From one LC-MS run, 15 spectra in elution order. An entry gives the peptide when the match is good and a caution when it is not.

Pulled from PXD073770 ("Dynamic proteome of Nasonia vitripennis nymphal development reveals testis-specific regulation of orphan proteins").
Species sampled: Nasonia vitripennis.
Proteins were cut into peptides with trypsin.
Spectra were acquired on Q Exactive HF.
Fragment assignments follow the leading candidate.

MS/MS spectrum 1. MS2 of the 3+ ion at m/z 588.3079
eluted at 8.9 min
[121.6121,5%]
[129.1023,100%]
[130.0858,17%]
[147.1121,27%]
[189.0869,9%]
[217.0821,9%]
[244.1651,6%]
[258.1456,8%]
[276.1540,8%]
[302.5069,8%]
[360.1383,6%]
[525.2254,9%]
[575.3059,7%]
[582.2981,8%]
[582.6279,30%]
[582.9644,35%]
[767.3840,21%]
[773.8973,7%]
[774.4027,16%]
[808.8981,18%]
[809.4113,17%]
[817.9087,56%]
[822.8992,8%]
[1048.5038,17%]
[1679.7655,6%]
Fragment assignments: no assignments
Best match: none found
Precursor neutral mass: 1761.902 Da

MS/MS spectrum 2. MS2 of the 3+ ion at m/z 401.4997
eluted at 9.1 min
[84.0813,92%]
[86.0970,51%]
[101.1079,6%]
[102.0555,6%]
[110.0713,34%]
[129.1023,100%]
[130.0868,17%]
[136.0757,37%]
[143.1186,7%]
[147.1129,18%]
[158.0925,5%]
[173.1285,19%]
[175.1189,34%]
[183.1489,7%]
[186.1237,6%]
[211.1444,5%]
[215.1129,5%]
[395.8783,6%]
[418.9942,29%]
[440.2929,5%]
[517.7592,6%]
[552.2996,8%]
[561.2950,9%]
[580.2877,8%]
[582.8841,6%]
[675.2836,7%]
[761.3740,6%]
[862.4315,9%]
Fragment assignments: no assignments
Best match: unassigned
Precursor neutral mass: 1201.477 Da

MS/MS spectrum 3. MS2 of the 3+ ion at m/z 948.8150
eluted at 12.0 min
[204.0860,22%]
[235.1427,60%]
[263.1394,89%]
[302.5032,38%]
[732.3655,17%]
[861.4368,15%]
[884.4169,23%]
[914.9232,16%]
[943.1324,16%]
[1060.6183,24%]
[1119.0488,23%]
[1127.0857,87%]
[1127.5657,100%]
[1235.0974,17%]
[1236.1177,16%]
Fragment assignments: no assignments
Best match: no peptide assigned
Precursor neutral mass: 2843.423 Da

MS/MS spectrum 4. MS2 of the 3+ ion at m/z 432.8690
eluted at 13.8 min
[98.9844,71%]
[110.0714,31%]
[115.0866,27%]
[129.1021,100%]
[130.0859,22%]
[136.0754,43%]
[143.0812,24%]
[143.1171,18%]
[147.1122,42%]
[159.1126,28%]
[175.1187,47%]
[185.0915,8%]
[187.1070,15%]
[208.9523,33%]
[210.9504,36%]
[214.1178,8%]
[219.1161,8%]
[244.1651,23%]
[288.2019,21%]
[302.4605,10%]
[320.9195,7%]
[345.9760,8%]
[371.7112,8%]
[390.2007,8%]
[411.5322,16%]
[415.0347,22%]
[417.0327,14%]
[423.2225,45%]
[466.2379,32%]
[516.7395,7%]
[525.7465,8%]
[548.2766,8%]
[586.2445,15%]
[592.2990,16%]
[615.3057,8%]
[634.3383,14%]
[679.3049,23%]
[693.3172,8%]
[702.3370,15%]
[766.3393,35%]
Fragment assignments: 175.1187: y1; 288.2019: y2; 525.7465: y8 2+; 516.7395: y8-H2O 2+; 219.1161: a2
Best match: M[Oxidation]VEDM[Oxidation]ENKIR, 40% / other, 60%
Precursor neutral mass: 1295.585 Da

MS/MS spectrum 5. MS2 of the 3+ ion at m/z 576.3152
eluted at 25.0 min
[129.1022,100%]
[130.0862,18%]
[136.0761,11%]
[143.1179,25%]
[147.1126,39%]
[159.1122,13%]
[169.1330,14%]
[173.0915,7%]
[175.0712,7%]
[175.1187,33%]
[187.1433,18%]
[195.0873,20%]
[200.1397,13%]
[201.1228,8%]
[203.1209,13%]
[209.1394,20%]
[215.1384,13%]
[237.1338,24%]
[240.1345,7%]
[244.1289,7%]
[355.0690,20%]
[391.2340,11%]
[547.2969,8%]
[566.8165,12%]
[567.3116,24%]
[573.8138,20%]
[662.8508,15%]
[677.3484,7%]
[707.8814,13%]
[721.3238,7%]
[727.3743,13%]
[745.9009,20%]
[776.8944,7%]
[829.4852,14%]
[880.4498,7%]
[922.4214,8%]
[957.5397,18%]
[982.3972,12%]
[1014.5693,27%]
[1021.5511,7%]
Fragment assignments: 147.1126: y1; 573.8138: y10 2+; 745.9009: y13 2+; 237.1338: b2; 677.3484: b12 2+; 129.1022: y1-H2O; 130.0862: y1-NH3; 244.1289: y2-NH3; 209.1394: a2
Best match: HVTKDPERFTAALNK, 80% / other, 20%
Precursor neutral mass: 1725.924 Da

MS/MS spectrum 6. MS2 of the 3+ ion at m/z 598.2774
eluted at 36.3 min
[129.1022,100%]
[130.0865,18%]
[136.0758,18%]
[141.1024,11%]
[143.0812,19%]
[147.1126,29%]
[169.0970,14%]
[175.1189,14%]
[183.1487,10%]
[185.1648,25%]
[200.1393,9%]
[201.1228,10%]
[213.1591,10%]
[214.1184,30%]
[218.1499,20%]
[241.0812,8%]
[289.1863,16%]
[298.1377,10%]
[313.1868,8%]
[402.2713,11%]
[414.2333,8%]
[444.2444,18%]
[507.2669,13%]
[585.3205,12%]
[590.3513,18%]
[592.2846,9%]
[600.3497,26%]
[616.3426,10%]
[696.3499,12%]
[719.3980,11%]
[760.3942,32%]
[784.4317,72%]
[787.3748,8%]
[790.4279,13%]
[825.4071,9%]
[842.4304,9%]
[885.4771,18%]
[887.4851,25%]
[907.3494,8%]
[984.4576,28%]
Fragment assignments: no assignments
Best match: unassigned
Precursor neutral mass: 1791.810 Da

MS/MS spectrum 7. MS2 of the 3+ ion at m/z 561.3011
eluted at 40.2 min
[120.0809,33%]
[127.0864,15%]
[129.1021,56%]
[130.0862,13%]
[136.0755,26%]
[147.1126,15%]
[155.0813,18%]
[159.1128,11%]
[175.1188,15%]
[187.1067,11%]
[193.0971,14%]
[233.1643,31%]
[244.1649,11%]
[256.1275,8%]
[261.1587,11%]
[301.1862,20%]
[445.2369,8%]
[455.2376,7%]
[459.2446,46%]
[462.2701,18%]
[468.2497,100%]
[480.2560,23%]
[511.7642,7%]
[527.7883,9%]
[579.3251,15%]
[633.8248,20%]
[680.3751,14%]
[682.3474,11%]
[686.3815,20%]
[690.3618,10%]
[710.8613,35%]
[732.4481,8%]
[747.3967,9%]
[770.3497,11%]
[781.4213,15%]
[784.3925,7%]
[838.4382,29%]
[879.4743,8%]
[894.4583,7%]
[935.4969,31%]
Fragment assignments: no assignments
Best match: unidentified
Precursor neutral mass: 1680.881 Da

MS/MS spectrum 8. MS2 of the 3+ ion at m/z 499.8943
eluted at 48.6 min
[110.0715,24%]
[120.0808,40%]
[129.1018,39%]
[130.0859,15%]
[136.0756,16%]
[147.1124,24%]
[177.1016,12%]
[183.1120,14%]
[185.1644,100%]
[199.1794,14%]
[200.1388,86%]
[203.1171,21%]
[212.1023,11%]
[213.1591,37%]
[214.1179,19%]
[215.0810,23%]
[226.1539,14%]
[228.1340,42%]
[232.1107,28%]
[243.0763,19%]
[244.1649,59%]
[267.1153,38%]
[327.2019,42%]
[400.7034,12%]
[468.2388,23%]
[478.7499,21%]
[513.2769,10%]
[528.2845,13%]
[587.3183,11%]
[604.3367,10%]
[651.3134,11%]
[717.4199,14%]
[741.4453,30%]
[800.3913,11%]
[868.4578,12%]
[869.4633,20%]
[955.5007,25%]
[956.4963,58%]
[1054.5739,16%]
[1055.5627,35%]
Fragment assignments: no assignments
Best match: unknown
Precursor neutral mass: 1496.661 Da

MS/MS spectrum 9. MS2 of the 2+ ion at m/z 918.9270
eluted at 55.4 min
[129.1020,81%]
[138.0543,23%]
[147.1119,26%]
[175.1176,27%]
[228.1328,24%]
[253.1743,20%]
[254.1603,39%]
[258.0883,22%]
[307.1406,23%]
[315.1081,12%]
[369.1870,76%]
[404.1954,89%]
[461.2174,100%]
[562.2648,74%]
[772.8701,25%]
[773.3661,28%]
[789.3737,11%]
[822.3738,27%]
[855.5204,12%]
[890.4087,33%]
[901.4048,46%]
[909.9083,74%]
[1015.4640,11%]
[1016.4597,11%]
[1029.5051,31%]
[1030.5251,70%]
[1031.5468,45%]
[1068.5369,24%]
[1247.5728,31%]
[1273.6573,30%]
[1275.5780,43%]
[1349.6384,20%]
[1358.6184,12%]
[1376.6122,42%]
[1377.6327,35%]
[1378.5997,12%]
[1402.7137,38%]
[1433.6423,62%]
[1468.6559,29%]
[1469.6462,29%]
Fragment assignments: no assignments
Best match: no reliable match
Precursor neutral mass: 1835.839 Da

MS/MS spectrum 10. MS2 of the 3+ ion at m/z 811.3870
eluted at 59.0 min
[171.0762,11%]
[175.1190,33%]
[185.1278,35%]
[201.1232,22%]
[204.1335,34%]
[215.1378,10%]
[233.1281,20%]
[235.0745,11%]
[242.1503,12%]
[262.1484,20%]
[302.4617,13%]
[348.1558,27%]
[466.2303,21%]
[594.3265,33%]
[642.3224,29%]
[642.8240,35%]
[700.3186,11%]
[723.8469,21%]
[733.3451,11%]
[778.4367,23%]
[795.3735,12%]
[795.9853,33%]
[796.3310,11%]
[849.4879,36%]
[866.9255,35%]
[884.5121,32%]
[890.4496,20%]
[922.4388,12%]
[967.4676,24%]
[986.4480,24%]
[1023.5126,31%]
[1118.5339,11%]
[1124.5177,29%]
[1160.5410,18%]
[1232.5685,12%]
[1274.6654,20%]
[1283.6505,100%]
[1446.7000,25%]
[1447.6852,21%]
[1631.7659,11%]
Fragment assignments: no assignments
Best match: no peptide assigned
Precursor neutral mass: 2431.139 Da

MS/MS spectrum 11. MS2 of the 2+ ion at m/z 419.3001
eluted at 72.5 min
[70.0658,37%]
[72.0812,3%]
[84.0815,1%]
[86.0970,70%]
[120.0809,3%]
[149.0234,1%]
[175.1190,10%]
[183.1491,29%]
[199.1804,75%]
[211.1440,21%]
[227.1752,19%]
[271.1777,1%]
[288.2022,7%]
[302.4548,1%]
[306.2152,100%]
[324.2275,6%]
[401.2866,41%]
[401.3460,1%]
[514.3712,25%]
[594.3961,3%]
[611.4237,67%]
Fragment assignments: 175.1190: y1; 288.2022: y2; 401.2866: y3; 514.3712: y4; 611.4237: y5; 306.2152: y5 2+; 227.1752: b2; 324.2275: b3; 271.1777: y2-NH3; 594.3961: y5-NH3; 199.1804: a2; 183.1491: internal LP-CO; 211.1440: internal LP; 70.0658: P immonium; 86.0970: L/I immonium
Best match: LLPLIIR, 75% / IIPILLR, 10% / other, 15%
The sequence fits with Ile and with Leu.
Precursor neutral mass: 836.586 Da

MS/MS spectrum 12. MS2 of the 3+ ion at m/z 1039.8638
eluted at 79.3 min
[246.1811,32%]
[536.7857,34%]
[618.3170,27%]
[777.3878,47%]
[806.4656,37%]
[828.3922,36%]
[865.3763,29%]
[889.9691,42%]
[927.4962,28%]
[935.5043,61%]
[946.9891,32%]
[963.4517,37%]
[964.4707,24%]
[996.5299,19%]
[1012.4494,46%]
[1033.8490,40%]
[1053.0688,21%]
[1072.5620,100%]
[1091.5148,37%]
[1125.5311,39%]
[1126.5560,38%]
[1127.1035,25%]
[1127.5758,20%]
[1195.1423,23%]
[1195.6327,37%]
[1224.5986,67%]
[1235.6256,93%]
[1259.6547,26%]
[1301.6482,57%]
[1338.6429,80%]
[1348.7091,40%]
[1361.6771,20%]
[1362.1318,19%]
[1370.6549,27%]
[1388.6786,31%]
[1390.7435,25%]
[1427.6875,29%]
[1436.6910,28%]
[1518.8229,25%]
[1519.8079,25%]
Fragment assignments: no assignments
Best match: no confident match
Precursor neutral mass: 3116.570 Da

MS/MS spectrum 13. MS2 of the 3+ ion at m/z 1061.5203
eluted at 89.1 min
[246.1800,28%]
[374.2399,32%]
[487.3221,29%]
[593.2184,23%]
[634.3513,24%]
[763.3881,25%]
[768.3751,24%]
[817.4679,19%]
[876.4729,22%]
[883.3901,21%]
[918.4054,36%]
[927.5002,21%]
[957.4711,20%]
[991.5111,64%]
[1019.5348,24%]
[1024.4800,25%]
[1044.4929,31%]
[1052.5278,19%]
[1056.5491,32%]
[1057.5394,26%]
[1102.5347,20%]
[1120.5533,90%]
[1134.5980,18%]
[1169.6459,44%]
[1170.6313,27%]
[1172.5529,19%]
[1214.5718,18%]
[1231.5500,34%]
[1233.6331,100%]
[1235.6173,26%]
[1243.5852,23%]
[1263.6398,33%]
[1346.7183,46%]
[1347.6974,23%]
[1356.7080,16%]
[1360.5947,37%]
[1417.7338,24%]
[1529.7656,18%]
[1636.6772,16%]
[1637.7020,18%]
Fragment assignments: no assignments
Best match: no peptide assigned
Precursor neutral mass: 3181.539 Da

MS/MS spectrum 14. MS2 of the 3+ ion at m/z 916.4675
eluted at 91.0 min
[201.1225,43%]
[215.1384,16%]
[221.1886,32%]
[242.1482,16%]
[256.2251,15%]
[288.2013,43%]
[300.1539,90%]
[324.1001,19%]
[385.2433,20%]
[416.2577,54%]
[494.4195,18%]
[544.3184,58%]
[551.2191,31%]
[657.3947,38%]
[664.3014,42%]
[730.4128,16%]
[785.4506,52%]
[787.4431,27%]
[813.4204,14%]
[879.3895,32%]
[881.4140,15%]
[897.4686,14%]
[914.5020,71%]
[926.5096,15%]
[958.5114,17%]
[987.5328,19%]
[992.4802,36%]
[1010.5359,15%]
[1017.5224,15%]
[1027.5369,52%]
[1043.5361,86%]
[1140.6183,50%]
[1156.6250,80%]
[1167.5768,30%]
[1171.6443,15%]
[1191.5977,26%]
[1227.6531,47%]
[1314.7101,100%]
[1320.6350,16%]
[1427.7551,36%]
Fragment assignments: no assignments
Best match: none found
Precursor neutral mass: 2746.381 Da
Seems to contain ions of: YC[Carbamidomethyl]VQLSQIQAQISALEEQLQQIR [z=3] - 288.2013: y2; 324.1001: b2; 544.3184: y4; 914.5020: y7; 992.4802: b8; 1156.6250: y9; 1314.7101: y11

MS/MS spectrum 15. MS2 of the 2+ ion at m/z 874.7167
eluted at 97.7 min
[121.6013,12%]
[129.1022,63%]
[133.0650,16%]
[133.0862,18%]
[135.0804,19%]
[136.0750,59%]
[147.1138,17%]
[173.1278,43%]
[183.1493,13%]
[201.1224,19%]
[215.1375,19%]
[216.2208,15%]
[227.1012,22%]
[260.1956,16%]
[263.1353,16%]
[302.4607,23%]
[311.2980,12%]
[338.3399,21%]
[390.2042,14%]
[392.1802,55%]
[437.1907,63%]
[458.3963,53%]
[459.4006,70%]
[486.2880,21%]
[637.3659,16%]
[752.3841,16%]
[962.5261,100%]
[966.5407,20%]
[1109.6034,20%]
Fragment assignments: no assignments
Best match: not identified
Precursor neutral mass: 1747.419 Da